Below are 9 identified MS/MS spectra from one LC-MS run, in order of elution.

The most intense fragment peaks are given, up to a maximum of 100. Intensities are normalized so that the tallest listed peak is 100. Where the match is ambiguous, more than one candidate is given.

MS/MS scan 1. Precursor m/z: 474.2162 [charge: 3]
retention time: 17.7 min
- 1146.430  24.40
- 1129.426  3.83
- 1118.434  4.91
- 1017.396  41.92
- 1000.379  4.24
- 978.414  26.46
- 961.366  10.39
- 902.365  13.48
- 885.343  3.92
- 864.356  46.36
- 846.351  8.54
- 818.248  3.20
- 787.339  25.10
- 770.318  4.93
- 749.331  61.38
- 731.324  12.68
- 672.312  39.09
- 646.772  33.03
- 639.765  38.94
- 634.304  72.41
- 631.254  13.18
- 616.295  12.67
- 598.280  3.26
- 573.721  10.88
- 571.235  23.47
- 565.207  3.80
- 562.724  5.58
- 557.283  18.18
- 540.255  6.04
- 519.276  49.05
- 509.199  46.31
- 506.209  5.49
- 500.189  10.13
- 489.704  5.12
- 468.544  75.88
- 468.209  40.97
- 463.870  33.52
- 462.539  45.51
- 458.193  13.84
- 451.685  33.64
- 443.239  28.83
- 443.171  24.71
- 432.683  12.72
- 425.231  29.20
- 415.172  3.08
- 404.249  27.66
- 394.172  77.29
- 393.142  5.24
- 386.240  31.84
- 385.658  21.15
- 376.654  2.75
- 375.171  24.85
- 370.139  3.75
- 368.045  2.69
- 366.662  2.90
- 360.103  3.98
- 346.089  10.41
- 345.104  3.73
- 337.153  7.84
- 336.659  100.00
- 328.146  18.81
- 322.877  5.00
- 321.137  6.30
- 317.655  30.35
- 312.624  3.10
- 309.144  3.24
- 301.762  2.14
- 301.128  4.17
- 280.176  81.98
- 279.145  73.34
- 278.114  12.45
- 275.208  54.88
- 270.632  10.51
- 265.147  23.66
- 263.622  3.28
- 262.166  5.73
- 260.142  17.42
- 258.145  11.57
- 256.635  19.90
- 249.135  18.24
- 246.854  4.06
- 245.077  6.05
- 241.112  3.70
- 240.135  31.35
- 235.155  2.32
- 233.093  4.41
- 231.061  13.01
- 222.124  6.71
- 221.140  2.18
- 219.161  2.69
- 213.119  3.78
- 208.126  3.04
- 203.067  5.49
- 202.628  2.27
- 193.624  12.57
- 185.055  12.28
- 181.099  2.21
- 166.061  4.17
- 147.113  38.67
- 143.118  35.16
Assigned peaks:
147.11: y_1 +K
275.21: y_2 +K
404.25: y_3 +E
202.63: y_3(2+)
519.28: y_4 +D
260.14: y_4(2+)
634.30: y_5 +D
317.66: y_5(2+)
749.33: y_6 +D
375.17: y_6(2+)
864.36: y_7 +D
432.68: y_7(2+)
489.70: y_8(2+) +N
571.24: y_9(2+) +Y
639.77: y_10(2+) +H
280.18: b_2 +K(me)H
443.24: b_3 +Y
222.12: b_3(2+)
557.28: b_4 +N
279.15: b_4(2+)
672.31: b_5 +D
336.66: b_5(2+)
787.34: b_6 +D
394.17: b_6(2+)
902.37: b_7 +D
451.69: b_7(2+)
1017.40: b_8 +D
509.20: b_8(2+)
1146.43: b_9 +E
573.72: b_9(2+)
386.24: y_3-H2O
193.62: y_3-H2O(2+)
616.30: y_5-H2O
309.14: y_5-NH3(2+)
731.32: y_6-H2O
846.35: y_7-H2O
961.37: y_8-NH3
562.72: y_9-NH3(2+)
631.25: y_10-NH3(2+)
262.17: b_2-H2O
425.23: b_3-H2O
213.12: b_3-H2O(2+)
540.26: b_4-NH3
270.63: b_4-NH3(2+)
328.15: b_5-NH3(2+)
770.32: b_6-NH3
385.66: b_6-NH3(2+)
885.34: b_7-NH3
443.17: b_7-NH3(2+)
500.19: b_8-H2O(2+)
565.21: b_9-NH3(2+)
1118.43: a_9
468.21: p-H2O(3+)
468.54: p-NH3(3+)
203.07: internal DD-CO
231.06: internal DD
240.14: internal EK-H2O
245.08: internal DE
258.15: internal EK
278.11: internal YN
301.13: internal HY
345.10: internal NDD
346.09: internal DDD
360.10: internal DDE
393.14: internal YND
415.17: internal HYN
First choice: K(me)HYNDDDDEKK
How sure: probable, 90%
Alternative assignments: none
Intensity explained: 82%
Precursor neutral mass: 1419.627 Da

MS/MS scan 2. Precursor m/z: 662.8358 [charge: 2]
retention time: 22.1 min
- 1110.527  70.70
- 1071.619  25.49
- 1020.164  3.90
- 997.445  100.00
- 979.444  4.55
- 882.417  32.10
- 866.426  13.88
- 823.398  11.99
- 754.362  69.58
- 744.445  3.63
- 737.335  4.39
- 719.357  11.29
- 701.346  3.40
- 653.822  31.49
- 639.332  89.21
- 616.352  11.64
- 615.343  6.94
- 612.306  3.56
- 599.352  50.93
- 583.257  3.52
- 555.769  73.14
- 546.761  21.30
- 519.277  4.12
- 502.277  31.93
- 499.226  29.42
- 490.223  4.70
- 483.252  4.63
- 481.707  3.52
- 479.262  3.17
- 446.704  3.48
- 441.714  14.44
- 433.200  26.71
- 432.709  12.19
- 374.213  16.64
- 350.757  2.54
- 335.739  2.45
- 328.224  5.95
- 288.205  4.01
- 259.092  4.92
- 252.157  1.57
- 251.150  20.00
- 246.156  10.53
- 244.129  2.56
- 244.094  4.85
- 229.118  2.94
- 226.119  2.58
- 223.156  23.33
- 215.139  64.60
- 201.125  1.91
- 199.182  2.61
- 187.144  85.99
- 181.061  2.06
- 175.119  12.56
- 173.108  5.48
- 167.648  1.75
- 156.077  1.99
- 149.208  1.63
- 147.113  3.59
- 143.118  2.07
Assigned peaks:
175.12: y_1 +R
246.16: y_2 +A
374.21: y_3 +Q
502.28: y_4 +Q
639.33: y_5 +H
754.36: y_6 +N(deam)
882.42: y_7 +Q
441.71: y_7(2+)
997.45: y_8 +D
499.23: y_8(2+)
1110.53: y_9 +I
555.77: y_9(2+)
612.31: y_10(2+) +L
215.14: b_2 +TL
328.22: b_3 +I
823.40: b_7
737.34: y_6-NH3
433.20: y_7-NH3(2+)
979.44: y_8-H2O
490.22: y_8-H2O(2+)
546.76: y_9-H2O(2+)
187.14: a_2
653.82: p-H2O(2+)
201.13: internal ID-CO
229.12: internal ID
244.09: internal DQ
First choice: TLIDQN(deam)HQQAR
How sure: secure, 99%
Alternative assignments: none
Intensity explained: 77%
Precursor neutral mass: 1323.657 Da

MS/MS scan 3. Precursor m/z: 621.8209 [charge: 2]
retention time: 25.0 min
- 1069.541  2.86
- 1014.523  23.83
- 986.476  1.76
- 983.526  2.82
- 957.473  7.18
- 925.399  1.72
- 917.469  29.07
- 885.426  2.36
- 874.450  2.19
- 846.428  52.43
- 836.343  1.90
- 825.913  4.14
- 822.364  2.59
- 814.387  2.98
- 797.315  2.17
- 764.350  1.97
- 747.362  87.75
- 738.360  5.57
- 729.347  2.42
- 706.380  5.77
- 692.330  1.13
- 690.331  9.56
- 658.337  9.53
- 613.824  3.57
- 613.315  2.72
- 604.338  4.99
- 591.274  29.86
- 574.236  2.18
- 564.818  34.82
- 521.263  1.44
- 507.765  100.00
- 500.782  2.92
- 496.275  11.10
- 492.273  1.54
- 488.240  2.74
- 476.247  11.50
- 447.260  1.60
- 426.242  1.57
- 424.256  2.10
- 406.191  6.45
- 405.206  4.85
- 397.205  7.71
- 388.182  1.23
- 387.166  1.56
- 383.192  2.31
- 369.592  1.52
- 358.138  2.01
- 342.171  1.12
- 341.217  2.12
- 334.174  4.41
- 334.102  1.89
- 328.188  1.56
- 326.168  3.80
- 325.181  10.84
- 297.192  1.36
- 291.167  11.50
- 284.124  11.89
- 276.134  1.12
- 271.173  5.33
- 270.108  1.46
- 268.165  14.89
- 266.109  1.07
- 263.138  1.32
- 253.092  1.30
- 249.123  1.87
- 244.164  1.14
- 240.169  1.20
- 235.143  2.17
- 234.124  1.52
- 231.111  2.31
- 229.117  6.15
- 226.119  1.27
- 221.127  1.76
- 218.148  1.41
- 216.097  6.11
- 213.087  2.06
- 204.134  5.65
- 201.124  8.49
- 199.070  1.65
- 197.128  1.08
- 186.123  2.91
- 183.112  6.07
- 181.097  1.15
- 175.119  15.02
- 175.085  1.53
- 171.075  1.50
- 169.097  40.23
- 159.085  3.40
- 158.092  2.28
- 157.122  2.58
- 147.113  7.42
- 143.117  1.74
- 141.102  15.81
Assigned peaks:
147.11: y_1 +K
204.13: y_2 +G
291.17: y_3 +S
405.21: y_4 +N
476.25: y_5 +A
591.27: y_6 +N(deam)
690.33: y_7 +V
747.36: y_8 +G
846.43: y_9 +V
917.47: y_10 +A
1014.52: y_11 +P
507.77: y_11(2+)
229.12: b_2 +LD
326.17: b_3 +P
397.21: b_4 +A
496.28: b_5 +V
186.12: y_2-H2O
388.18: y_4-NH3
574.24: y_6-NH3
729.35: y_8-H2O
201.12: a_2
613.32: p-NH3(2+)
141.10: internal PA-CO
169.10: internal PA
213.09: internal DP
268.17: internal PAV
284.12: internal DPA
383.19: internal DPAV
424.26: internal PAVGV
First choice: LDPAVGVN(deam)ANSGK
How sure: probable, 95%
Alternative assignments: none
Intensity explained: 70%
Precursor neutral mass: 1241.627 Da

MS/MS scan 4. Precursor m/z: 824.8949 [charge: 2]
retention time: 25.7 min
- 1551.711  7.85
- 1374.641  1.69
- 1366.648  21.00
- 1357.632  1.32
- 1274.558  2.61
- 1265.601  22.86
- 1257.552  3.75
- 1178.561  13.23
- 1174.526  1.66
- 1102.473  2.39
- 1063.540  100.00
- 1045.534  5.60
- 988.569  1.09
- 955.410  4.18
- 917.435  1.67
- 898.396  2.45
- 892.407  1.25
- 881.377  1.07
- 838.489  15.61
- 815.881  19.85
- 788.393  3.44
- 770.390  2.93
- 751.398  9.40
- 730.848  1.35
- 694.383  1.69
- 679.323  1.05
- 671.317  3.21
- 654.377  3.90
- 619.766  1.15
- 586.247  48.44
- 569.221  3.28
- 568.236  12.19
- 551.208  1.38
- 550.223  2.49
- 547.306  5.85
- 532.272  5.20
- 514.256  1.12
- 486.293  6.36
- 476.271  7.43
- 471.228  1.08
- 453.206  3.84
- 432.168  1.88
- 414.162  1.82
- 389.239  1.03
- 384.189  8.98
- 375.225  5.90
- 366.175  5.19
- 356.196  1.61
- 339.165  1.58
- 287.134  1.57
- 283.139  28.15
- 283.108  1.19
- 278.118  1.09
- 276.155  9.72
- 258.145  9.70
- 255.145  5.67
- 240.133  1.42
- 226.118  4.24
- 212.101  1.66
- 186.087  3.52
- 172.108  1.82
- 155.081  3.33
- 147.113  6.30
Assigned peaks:
147.11: y_1 +K
276.16: y_2 +E
375.23: y_3 +V
476.27: y_4 +T
547.31: y_5 +A
694.38: y_6 +F
751.40: y_7 +G
1063.54: y_10 +PQS
532.27: y_10(2+)
1178.56: y_11 +D
1265.60: y_12 +S
1366.65: y_13 +T
1551.71: y_15 +GQ
155.08: b_2 +PG
283.14: b_3 +Q
384.19: b_4 +T
471.23: b_5 +S
586.25: b_6 +D
898.40: b_9 +PQS
955.41: b_10 +G
1102.47: b_11 +F
1274.56: b_13 +AT
258.15: y_2-H2O
1045.53: y_10-H2O
366.18: b_4-H2O
453.21: b_5-H2O
568.24: b_6-H2O
569.22: b_6-NH3
881.38: b_9-NH3
1257.55: b_13-NH3
255.15: a_3
815.88: p-H2O(2+)
186.09: internal GQ
226.12: internal PQ
287.13: internal GQT
First choice: PGQTSDPQSGFATVEK
How sure: secure, 99%
Alternative assignments: none
Intensity explained: 85%
Precursor neutral mass: 1647.775 Da

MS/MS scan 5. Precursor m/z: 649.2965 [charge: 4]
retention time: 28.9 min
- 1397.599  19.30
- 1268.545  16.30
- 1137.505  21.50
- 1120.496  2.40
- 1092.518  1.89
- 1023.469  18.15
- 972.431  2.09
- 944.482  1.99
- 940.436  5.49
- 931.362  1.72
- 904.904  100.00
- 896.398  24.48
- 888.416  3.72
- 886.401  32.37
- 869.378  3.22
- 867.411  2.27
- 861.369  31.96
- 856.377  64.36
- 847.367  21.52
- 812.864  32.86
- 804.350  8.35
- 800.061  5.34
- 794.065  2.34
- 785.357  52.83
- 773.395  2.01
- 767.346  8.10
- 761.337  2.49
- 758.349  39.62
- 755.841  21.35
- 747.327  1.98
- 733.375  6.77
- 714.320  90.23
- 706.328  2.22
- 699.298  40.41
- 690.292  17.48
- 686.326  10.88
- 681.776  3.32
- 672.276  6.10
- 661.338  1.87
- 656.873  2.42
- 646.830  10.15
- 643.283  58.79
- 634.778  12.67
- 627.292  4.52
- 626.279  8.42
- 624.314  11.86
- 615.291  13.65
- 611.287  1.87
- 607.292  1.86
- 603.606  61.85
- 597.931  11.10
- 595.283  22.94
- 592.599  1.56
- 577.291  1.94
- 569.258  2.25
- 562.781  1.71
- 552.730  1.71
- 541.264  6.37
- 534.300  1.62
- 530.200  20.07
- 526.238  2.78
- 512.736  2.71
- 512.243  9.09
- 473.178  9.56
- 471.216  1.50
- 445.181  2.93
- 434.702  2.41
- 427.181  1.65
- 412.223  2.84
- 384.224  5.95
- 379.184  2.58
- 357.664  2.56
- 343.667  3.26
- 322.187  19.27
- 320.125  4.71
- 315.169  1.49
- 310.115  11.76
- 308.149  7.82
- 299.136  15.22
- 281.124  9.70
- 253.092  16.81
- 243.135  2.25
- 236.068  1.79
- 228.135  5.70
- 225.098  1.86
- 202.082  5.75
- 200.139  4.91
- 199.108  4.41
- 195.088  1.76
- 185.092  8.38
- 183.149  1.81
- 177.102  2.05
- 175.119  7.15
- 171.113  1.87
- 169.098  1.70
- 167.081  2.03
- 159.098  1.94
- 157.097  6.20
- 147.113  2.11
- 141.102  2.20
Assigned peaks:
175.12: y_1 +R
322.19: y_2 +F
595.28: y_5 +GSE
758.35: y_6 +Y
886.40: y_7 +Q
1023.47: y_8 +H
1137.51: y_9 +N
569.26: y_9(2+)
1268.55: y_10 +M
634.78: y_10(2+)
1397.60: y_11 +E
699.30: y_11(2+)
755.84: y_12(2+) +I
812.86: y_13(2+) +N
856.38: y_14(2+) +S
904.90: y_15(2+) +P
603.61: y_15(3+)
253.09: b_2 +DH
310.12: b_3 +G
473.18: b_4 +Y
530.20: b_5 +G
643.28: b_6 +L
714.32: b_7 +A
357.66: b_7(2+)
785.36: b_8 +A
869.38: y_7-NH3
434.70: y_7-H2O(2+)
690.29: y_11-H2O(2+)
747.33: y_12-NH3(2+)
804.35: y_13-NH3(2+)
847.37: y_14-H2O(2+)
896.40: y_15-NH3(2+)
767.35: b_8-H2O
225.10: a_2
445.18: a_4
615.29: a_6
686.33: a_7
141.10: internal AP-CO
157.10: internal PS-CO
167.08: internal PS-H2O
169.10: internal AP
171.11: internal GL
185.09: internal PS
195.09: internal HG
200.14: internal NI-CO
202.08: internal SN
228.14: internal NI
243.14: internal IE
281.12: internal PSN-H2O
299.14: internal PSN
315.17: internal SNI
541.26: internal PSNIE
First choice: DHGYGLAAPSNIEMNHQYGSEFR with an M+1 precursor
How sure: secure, 99%
Alternative assignments: none
Intensity explained: 83%
Precursor neutral mass: 2593.157 Da (M+1 peak)

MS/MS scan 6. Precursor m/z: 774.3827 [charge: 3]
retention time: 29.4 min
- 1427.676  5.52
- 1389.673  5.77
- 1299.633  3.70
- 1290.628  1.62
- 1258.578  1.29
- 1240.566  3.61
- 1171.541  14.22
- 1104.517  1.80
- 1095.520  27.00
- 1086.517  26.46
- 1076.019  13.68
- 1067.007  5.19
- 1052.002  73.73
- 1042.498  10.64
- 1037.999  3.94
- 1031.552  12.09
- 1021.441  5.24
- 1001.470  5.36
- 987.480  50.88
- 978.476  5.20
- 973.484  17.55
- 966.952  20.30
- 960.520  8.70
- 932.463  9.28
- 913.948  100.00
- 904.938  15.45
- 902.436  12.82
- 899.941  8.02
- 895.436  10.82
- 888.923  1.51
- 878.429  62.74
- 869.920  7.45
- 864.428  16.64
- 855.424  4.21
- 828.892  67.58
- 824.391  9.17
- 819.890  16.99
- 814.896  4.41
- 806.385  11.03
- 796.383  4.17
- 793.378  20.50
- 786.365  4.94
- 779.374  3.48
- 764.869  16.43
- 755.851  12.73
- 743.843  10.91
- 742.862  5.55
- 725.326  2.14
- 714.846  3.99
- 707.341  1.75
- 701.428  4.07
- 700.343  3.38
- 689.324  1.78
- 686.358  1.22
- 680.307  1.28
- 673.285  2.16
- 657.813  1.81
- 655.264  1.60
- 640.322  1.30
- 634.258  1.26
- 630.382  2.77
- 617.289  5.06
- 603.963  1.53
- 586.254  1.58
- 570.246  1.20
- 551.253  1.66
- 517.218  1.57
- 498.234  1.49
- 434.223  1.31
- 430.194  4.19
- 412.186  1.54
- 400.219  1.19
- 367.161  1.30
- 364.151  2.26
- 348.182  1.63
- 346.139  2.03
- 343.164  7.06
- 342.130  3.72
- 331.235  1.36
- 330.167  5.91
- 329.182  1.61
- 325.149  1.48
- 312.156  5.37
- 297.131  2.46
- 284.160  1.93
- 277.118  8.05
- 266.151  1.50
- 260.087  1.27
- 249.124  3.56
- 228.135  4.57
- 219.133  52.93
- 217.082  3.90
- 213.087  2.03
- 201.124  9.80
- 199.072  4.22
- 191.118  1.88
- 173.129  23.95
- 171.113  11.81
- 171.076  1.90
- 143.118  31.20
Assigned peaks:
219.13: y_2 +SI
348.18: y_3 +E
1389.67: y_13
1076.02: y_21(2+)
171.11: b_2 +GL
228.14: b_3 +G
343.16: b_4 +D
430.19: b_5 +S
517.22: b_6 +S
932.46: b_10
1290.63: b_14
1427.68: b_15 +H
764.87: b_16(2+) +T
828.89: b_17(2+) +Q
878.43: b_18(2+) +V
913.95: b_19(2+) +A
987.48: b_20(2+) +F
1052.00: b_21(2+) +E
1095.52: b_22(2+) +S
201.12: y_2-H2O
330.17: y_3-H2O
1067.01: y_21-H2O(2+)
325.15: b_4-H2O
412.19: b_5-H2O
586.25: b_7-H2O
673.29: b_8-H2O
786.37: b_9-H2O
755.85: b_16-H2O(2+)
819.89: b_17-H2O(2+)
869.92: b_18-NH3(2+)
904.94: b_19-H2O(2+)
978.48: b_20-H2O(2+)
1086.52: b_22-H2O(2+)
143.12: a_2
199.07: internal ES-H2O
217.08: internal ES
249.12: internal FE-CO
260.09: internal GDS
277.12: internal FE
329.18: internal TQV
346.14: internal FES-H2O
364.15: internal FES
400.22: internal KPSS
First choice: GLGDSSSSLKPSSSHTQVAFESI
How sure: secure, 99%
Alternative assignments: none
Intensity explained: 68%
Precursor neutral mass: 2320.126 Da

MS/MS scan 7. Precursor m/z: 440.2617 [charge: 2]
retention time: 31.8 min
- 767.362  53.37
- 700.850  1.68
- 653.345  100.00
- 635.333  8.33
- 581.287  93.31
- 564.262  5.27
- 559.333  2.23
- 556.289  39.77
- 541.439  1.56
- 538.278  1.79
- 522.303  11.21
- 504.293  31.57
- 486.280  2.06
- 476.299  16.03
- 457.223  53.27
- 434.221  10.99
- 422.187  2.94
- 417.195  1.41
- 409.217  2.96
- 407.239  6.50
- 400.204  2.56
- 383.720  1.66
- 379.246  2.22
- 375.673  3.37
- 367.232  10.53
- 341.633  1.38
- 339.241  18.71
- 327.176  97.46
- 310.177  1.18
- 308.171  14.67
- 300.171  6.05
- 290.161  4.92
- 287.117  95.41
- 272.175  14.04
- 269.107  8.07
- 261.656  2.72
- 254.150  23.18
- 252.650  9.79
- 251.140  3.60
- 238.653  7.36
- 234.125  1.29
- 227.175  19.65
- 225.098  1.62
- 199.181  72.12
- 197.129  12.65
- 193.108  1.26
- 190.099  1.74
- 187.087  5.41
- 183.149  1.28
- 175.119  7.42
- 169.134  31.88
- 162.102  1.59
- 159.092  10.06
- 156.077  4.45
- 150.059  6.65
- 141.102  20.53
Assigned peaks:
150.06: y_1 +M
287.12: y_2 +H
400.20: y_3 +I
457.22: y_4 +G
556.29: y_5 +V
653.35: y_6 +P
327.18: y_6(2+)
383.72: y_7(2+) +L
227.18: b_2 +IL
269.11: y_2-H2O
199.18: a_2
169.13: internal PV-CO
197.13: internal PV
254.15: internal PVG
308.17: internal GIH
367.23: internal LPVG
407.24: internal VGIH
504.29: internal PVGIH
First choice: ILPVGIHM
How sure: secure, 99%
Alternative assignments: none
Intensity explained: 64%
Precursor neutral mass: 878.509 Da

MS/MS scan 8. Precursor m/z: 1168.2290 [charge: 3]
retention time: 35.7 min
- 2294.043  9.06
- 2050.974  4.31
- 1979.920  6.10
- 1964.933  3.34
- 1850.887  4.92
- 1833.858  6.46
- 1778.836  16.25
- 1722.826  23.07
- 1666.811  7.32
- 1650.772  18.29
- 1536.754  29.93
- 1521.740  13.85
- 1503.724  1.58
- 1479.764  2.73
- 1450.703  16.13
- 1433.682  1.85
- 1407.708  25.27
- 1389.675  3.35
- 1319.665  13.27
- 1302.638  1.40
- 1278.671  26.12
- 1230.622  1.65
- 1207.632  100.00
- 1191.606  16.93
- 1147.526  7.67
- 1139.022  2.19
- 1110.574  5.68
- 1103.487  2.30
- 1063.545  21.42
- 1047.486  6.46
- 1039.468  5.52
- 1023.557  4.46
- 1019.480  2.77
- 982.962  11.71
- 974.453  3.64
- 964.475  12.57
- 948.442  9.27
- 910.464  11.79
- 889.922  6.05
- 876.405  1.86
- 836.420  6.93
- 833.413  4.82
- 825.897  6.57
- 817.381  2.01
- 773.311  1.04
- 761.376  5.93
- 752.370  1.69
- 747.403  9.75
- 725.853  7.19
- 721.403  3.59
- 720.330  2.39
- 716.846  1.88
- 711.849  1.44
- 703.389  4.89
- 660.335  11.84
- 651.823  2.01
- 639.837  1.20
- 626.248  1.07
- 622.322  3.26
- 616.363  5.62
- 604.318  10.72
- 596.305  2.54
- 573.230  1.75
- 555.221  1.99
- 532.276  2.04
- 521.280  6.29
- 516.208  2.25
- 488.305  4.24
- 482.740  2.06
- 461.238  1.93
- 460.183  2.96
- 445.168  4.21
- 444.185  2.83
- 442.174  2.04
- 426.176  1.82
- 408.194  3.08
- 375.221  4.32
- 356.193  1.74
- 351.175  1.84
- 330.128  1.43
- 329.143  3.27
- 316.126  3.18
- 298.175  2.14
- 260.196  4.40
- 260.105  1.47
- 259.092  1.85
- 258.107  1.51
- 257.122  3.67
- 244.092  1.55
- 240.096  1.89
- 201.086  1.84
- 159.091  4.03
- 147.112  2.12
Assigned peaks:
147.11: y_1 +K
260.20: y_2 +I
375.22: y_3 +D
488.31: y_4 +L
616.36: y_5 +Q
747.40: y_6 +M
910.46: y_7 +Y
1023.56: y_8 +L
1110.57: y_9 +S
1207.63: y_10 +P
604.32: y_10(2+)
1278.67: y_11 +A
639.84: y_11(2+)
1407.71: y_12 +E
1536.75: y_13 +E
1722.83: y_14 +W
1850.89: y_15 +Q
1979.92: y_16 +E
2050.97: y_17 +A
351.18: b_3 +NVH
408.19: b_4 +G
521.28: b_5 +I
622.32: b_6 +T
836.42: b_8 +VD
964.48: b_9 +Q
482.74: b_9(2+)
1063.55: b_10 +V
532.28: b_10(2+)
1191.61: b_11 +Q
596.31: b_11(2+)
1319.67: b_12 +Q
660.34: b_12(2+)
1450.70: b_13 +M
725.85: b_13(2+)
1521.74: b_14 +A
761.38: b_14(2+)
1650.77: b_15 +E
825.90: b_15(2+)
1778.84: b_16 +Q
889.92: b_16(2+)
1964.93: b_17 +W
982.96: b_17(2+)
1047.49: b_18(2+) +E
2294.04: b_20 +EA
1147.53: b_20(2+)
1833.86: y_15-NH3
703.39: b_7-H2O
1302.64: b_12-NH3
651.82: b_12-NH3(2+)
1433.68: b_13-NH3
716.85: b_13-H2O(2+)
1503.72: b_14-H2O
752.37: b_14-H2O(2+)
817.38: b_15-NH3(2+)
974.45: b_17-NH3(2+)
1103.49: b_19-NH3(2+)
201.09: internal AE
240.10: internal EQ-H2O
244.09: internal DQ
257.12: internal QQ
258.11: internal EQ
259.09: internal EE
260.11: internal QM
298.18: internal PSL
316.13: internal WE
329.14: internal AEQ
330.13: internal EEA
356.19: internal QVQ
426.18: internal EQW-H2O
444.19: internal EQW
445.17: internal WEE
460.18: internal QMAE
461.24: internal PSLY
516.21: internal WEEA
573.23: internal EQWE
720.33: internal PSLYMQ
159.09: W immonium
First choice: NVHGITVDQVQQMAEQWEEAPSLYMQLDIK with an M+2 precursor
How sure: probable, 90%
Alternative assignments: none
Intensity explained: 92%
Precursor neutral mass: 3501.665 Da (M+2 peak)

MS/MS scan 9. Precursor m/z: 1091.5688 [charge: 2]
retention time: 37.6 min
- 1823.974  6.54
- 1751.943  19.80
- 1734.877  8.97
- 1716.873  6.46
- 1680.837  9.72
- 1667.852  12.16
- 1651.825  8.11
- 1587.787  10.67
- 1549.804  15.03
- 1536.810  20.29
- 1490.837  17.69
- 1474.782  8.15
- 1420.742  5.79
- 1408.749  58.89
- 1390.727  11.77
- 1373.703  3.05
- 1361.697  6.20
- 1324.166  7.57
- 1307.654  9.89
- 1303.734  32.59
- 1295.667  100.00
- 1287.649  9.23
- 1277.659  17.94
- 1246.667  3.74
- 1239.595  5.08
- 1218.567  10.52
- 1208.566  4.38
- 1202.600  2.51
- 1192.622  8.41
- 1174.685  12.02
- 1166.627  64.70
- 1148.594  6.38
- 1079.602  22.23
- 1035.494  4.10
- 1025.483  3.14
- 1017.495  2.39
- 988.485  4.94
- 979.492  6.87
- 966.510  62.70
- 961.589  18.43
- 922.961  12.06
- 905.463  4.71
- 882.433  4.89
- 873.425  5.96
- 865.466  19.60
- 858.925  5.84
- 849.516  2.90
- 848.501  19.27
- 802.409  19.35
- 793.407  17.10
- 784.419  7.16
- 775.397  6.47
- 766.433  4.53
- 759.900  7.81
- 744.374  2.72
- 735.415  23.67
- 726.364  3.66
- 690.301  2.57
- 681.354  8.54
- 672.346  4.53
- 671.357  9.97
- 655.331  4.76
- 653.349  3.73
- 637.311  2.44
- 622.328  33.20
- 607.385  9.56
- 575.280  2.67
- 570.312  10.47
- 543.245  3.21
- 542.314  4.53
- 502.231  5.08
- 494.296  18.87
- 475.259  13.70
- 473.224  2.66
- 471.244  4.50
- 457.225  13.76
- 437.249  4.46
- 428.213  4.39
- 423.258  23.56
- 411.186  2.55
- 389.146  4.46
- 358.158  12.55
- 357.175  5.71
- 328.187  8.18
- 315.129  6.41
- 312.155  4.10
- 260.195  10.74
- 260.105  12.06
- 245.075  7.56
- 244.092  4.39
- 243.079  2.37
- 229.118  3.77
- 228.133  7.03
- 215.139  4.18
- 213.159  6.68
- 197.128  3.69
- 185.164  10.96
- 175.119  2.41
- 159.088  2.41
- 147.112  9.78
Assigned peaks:
175.12: y_1 +R
475.26: y_4 +SVN
622.33: y_5 +F
735.42: y_6 +I
848.50: y_7 +L
961.59: y_8 +I
1174.69: y_10 +NV
1303.73: y_11 +E
1751.94: y_15
228.13: b_2 +LN
357.18: b_3 +E
428.21: b_4 +A
575.28: b_5 +F
690.30: b_6 +D
1218.57: b_11
1734.88: y_15-NH3
411.19: b_4-NH3
First choice: LNEAFDSVENVILIFSVNR with an M+3 precursor
How sure: probable, 90%
Alternative assignments: none
Intensity explained: 19%
Precursor neutral mass: 2181.123 Da (M+3 peak)

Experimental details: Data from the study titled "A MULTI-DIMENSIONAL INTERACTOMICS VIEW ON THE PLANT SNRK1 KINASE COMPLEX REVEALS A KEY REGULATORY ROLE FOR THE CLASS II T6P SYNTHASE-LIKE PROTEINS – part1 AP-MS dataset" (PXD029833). The specimen is from Arabidopsis thaliana. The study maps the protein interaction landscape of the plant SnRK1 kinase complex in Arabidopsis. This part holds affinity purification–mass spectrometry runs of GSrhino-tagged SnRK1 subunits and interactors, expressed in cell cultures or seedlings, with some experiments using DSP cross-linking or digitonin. GSrhino tag affinity purification on IgG magnetic beads from total protein extracts (some with DSP cross-linking or digitonin, or TAP), on-bead or in-solution Trypsin/Lys-C digestion, label-free LC-MS/MS on LTQ Orbitrap Velos or Q Exactive. Digestion protease: trypsin.